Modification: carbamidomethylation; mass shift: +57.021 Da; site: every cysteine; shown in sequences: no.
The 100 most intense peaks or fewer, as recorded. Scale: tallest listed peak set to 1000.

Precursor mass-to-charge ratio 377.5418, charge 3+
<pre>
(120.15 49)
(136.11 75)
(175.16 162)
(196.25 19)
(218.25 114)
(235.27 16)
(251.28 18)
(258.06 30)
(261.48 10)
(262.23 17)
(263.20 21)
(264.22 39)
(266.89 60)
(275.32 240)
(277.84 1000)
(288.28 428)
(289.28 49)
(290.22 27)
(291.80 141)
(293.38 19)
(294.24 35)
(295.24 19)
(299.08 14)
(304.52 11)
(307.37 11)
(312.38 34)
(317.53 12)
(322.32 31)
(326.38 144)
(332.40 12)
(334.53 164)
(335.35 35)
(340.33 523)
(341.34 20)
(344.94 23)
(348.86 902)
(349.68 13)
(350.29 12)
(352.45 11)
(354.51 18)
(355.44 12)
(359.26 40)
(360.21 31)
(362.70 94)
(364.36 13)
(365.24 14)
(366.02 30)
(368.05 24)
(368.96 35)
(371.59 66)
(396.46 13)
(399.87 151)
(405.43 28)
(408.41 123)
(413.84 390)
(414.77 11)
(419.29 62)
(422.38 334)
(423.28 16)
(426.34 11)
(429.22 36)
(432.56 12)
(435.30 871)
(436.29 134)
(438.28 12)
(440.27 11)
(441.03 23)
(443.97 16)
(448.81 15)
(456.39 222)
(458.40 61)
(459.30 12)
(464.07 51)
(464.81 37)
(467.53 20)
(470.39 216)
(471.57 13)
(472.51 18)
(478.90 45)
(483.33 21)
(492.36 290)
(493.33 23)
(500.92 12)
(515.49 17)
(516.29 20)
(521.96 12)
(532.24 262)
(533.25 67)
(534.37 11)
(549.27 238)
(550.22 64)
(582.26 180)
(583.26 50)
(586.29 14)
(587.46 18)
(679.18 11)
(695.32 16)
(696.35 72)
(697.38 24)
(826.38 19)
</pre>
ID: LHAPYNFLR
How sure: fairly confident, 90%
Alternatives: RHTGEKQFK (doubtful, 10%)
The fragments do not clearly separate these candidates.
Modified residues: none
Formula: C54H79N15O12
Precursor error: +0.3 ppm
Matched intensity: 46%
Measured neutral mass: 1129.604 Da
Ions assigned (first sequence): imm F = 120.15; imm Y = 136.11; y1 = 175.16; y3^2+ = 218.25; y4^2+ = 275.32; y2 = 288.28; b5^2+ = 291.80; a3 = 294.24; b3 = 322.32; b6^2+ = 348.86; y6^2+ = 405.43; b4 = 419.29; b7^2+ = 422.38; y3 = 435.30; y3 M+1 = 436.29; b8^2+ = 478.90; y4 = 549.27; y4 M+1 = 550.22; b5 = 582.26; b5 M+1 = 583.26; b6 = 696.35; b6 M+1 = 697.38

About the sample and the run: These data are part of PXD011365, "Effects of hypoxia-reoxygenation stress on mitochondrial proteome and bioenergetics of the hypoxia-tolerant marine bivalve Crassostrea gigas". The sample derives from Magallana gigas. Experimental condition: material: gill mitochondria; extract: phosphoprotein-enriched mitochondrial proteins. Digestion of the proteins employed trypsin. The fragment scans are low resolution (about ±0.5 m/z).